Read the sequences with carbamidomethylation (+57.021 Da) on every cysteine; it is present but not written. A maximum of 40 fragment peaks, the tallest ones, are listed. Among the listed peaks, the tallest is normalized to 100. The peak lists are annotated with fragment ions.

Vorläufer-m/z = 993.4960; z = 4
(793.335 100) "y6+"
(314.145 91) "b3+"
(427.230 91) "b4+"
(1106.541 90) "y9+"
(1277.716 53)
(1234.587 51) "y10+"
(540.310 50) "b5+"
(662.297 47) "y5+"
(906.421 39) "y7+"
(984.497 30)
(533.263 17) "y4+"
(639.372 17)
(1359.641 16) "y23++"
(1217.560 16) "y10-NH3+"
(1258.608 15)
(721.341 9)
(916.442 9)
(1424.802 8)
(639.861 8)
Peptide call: NAQLIEQNTALGQELAQAKEENETLQLSLMEQEEK (90%)
PTMs: none; Chemical formula: C166H276N46O64S; Calculated mass: 3969.9477 Da; Error: +1.8 ppm; Matched intensity: 81%; Bonds covered: 10 of 34; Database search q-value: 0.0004; Organism: Pseudomonas putida; Order taken from the database: N1-Q3, E6-G12, Q13-L25, L27-S28, Q32-K35

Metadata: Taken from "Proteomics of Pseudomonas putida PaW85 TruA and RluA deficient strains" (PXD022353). Organism: Pseudomonas putida KT2440. Experimental condition: strain: PaW85 (KT2440 isogenic); material: whole cells; genotype: wild type; medium: M9 glucose + casamino acids; time: mid-log phase. Enzyme: trypsin. Run on LTQ Orbitrap XL.